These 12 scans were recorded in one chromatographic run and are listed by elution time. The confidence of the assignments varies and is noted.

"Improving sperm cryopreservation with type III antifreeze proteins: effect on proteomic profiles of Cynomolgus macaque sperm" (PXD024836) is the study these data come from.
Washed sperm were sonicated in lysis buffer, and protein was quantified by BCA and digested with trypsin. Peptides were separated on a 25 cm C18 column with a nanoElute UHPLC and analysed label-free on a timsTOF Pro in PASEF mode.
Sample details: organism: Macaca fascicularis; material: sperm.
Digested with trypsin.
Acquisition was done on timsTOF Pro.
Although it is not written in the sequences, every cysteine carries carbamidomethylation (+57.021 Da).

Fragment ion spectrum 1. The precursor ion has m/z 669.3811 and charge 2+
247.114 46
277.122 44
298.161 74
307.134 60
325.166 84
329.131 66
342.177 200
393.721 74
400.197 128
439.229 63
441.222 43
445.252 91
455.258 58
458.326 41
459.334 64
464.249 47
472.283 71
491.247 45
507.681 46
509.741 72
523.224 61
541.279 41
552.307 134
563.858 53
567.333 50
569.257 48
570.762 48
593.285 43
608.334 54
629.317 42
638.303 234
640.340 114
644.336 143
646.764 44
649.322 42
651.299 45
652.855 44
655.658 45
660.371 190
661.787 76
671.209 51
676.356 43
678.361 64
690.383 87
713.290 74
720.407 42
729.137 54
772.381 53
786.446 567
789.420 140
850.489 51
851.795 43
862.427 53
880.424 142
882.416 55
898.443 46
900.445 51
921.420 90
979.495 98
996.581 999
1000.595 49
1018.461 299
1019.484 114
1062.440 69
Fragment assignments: nothing assigned
Leading candidate: no reliable match
Precursor neutral mass: 1336.748 Da

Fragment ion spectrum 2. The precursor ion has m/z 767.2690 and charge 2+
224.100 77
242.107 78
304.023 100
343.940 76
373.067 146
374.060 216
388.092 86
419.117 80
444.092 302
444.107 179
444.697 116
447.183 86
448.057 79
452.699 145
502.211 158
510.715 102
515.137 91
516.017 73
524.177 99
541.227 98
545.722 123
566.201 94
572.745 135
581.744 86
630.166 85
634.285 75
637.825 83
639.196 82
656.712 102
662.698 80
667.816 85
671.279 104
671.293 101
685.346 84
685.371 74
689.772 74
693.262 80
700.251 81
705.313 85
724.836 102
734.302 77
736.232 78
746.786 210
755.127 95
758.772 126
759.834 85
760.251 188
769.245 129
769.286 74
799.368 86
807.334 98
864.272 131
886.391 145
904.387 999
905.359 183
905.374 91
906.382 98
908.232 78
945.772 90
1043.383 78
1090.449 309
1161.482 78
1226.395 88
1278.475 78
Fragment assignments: nothing assigned
Leading candidate: unassigned
Precursor neutral mass: 1532.523 Da

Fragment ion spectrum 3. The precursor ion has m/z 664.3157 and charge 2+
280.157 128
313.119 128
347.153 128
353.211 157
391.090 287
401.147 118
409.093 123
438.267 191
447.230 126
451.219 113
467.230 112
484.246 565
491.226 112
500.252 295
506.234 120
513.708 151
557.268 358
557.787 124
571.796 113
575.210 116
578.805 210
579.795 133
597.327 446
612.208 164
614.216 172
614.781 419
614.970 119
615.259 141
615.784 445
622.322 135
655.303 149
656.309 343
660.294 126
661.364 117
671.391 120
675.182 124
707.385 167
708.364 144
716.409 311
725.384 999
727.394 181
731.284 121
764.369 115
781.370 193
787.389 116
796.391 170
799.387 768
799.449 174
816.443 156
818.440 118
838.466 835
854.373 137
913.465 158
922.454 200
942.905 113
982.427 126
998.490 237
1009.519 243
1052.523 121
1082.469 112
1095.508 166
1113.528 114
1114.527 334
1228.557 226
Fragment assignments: nothing assigned
Leading candidate: unassigned
Precursor neutral mass: 1326.617 Da

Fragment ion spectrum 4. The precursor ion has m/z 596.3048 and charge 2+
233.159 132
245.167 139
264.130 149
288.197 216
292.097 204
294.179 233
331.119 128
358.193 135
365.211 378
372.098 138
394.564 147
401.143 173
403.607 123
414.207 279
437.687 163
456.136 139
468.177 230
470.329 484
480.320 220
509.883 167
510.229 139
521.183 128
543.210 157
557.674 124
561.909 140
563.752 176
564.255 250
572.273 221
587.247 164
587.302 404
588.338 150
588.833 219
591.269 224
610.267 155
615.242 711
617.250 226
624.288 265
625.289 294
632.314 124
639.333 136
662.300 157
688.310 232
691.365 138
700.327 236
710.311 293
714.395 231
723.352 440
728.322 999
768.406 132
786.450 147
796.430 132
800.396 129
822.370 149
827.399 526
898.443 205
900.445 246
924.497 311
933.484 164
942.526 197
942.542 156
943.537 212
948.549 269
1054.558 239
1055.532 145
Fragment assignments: nothing assigned
Leading candidate: no reliable match
Precursor neutral mass: 1190.595 Da

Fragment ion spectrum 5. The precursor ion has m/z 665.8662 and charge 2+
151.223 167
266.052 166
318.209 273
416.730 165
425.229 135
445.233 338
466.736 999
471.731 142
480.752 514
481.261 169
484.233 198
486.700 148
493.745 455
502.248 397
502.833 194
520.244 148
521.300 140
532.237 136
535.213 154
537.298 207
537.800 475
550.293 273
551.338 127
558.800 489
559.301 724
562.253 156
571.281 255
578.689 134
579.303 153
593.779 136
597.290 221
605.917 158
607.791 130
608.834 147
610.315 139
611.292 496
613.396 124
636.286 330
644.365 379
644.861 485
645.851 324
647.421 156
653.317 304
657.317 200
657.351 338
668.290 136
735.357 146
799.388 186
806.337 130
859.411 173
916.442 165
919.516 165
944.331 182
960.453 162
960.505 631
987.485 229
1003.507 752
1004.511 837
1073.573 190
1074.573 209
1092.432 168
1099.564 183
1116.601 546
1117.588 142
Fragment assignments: nothing assigned
Leading candidate: no reliable match
Precursor neutral mass: 1329.718 Da

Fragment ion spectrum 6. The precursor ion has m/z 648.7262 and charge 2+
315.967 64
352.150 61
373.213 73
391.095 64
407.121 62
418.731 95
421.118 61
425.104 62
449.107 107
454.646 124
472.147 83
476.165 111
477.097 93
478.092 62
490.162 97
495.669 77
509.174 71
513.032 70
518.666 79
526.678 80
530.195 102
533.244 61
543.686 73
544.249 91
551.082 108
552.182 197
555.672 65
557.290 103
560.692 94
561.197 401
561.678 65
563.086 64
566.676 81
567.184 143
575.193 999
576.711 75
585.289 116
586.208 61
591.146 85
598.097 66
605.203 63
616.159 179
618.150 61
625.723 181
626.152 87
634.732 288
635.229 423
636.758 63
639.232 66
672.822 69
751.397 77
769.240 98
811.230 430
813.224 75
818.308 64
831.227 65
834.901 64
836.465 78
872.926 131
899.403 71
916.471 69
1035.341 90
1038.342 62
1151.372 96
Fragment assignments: nothing assigned
Leading candidate: no reliable match
Precursor neutral mass: 1295.438 Da

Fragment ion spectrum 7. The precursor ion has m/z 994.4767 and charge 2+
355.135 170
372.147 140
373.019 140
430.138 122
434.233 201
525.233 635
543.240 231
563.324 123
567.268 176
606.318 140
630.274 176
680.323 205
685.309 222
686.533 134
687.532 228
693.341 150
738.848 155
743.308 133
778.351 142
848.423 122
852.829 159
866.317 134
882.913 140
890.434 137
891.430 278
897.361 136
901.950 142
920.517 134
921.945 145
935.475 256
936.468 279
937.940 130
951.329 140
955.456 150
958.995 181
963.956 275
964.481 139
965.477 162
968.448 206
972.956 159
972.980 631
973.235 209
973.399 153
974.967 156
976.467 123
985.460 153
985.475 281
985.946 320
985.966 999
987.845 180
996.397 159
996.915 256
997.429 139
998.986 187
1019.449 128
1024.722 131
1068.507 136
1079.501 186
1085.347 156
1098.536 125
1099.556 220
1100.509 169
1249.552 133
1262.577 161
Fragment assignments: nothing assigned
Leading candidate: unassigned
Precursor neutral mass: 1986.939 Da

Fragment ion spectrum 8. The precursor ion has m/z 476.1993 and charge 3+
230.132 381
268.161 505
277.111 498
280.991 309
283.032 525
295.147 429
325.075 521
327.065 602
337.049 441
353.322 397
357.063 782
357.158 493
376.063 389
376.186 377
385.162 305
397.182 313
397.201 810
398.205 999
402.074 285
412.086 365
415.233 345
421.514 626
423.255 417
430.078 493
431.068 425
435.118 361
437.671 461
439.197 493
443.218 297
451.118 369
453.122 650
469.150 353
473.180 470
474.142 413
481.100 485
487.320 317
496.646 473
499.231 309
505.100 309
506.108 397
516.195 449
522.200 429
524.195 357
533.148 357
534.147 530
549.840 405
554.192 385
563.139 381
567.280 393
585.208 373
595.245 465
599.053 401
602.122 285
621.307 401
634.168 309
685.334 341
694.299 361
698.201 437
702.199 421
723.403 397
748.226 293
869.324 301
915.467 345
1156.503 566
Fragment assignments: nothing assigned
Leading candidate: not identified
Precursor neutral mass: 1425.576 Da

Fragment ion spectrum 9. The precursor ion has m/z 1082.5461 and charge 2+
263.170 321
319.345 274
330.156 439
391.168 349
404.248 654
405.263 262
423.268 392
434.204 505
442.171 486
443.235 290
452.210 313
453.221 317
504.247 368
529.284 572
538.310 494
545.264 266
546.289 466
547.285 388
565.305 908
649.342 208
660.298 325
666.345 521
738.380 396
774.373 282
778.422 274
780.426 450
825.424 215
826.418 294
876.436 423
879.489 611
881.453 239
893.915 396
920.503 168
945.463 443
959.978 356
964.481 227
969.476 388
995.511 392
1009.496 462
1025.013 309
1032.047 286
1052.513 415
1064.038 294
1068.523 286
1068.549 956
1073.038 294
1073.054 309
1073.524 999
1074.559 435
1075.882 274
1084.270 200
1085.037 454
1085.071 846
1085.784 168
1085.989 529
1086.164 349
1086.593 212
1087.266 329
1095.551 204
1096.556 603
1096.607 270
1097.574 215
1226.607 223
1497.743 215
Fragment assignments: nothing assigned
Leading candidate: no peptide assigned
Precursor neutral mass: 2163.078 Da

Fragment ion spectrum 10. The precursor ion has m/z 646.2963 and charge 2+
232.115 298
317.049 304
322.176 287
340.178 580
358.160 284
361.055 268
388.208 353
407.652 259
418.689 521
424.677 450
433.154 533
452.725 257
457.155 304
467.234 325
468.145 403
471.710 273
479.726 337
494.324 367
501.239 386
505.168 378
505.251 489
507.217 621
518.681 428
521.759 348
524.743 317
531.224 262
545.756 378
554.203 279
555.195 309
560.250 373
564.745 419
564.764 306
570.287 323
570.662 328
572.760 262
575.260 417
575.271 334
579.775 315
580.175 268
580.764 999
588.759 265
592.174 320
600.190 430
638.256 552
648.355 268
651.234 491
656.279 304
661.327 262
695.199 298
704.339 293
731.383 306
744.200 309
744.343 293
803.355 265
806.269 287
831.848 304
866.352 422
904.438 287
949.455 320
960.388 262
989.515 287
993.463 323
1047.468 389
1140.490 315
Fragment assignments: nothing assigned
Leading candidate: no peptide assigned
Precursor neutral mass: 1290.578 Da

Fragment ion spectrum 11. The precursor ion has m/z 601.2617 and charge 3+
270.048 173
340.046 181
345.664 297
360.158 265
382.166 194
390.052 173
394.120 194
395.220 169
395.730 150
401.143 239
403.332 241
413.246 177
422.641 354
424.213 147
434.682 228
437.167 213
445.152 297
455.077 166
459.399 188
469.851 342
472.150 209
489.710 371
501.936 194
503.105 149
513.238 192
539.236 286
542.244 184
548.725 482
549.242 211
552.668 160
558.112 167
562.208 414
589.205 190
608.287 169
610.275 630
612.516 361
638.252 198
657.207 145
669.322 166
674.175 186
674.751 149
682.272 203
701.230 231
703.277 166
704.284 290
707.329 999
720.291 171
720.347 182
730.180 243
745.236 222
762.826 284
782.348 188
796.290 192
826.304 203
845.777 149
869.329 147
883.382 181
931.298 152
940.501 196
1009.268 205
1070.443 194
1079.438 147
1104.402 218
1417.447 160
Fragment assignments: nothing assigned
Leading candidate: unknown
Precursor neutral mass: 1800.763 Da

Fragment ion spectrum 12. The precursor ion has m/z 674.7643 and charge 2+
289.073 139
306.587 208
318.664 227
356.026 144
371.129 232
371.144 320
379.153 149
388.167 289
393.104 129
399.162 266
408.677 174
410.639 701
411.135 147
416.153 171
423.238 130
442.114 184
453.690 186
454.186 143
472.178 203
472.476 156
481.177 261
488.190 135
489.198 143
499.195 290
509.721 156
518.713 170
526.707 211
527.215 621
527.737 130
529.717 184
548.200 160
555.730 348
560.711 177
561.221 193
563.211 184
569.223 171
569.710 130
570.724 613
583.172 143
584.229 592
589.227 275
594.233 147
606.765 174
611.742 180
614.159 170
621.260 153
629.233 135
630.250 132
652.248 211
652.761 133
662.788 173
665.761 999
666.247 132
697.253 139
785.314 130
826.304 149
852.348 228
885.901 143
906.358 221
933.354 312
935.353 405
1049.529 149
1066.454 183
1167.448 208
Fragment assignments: nothing assigned
Leading candidate: no peptide assigned
Precursor neutral mass: 1347.514 Da